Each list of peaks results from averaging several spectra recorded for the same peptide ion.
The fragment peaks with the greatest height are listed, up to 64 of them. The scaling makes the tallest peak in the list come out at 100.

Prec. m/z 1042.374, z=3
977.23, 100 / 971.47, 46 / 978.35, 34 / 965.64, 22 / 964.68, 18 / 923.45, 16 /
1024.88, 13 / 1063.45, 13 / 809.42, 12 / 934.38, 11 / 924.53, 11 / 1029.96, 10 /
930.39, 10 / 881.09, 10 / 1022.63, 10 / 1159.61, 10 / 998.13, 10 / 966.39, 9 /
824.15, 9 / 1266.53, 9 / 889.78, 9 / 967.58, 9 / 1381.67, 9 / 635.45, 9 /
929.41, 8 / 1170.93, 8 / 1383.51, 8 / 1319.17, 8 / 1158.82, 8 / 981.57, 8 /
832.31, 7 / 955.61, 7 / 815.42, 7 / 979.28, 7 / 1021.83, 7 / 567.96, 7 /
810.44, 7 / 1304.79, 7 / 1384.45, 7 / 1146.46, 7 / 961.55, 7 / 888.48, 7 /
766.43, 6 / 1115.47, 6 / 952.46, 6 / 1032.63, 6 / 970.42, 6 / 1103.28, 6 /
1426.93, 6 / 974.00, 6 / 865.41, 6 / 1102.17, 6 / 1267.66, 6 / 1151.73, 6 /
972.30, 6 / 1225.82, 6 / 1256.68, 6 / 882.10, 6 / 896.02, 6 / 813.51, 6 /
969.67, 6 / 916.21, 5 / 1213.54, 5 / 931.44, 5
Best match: [+28.0313]-FLLDYENIDDDDDS[+79.9663]DAES[+79.9663]DDDEESK[+28.0313], fairly high; [+28.0313]-FLLDYENIDDDDDS[+79.9663]DAESDDDEES[+79.9663]K[+28.0313], very low
Molecular formula: C122H179N27O65P2
Explained intensity: 26%
Order not shown by the fragments: F1-E6, I8-D10, D13-S14, D15-S18, D21-K25
Peak annotations (top candidate):
m/z 923.45: b7
m/z 1063.45: y9-98
m/z 809.42: b6
m/z 934.38: y8-98
m/z 924.53: b7 isotope
m/z 930.39: y15^2
m/z 881.09: b14-18^2 or y15-98^2
m/z 1266.53: b10
m/z 889.78: b14^2
m/z 1381.67: b11
m/z 635.45: y5
m/z 1383.51: b23-98^2
m/z 1319.17: b22-98^2
m/z 1158.82: y19^2
m/z 815.42: y13^2
m/z 810.44: b6 isotope
m/z 766.43: y13-98^2
m/z 865.41: y7
m/z 1267.66: b10 isotope

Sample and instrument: The sample originates from Arabidopsis thaliana. Peptide fragmentation: CID. Fragment masses are of low resolution, good to about 0.5 m/z.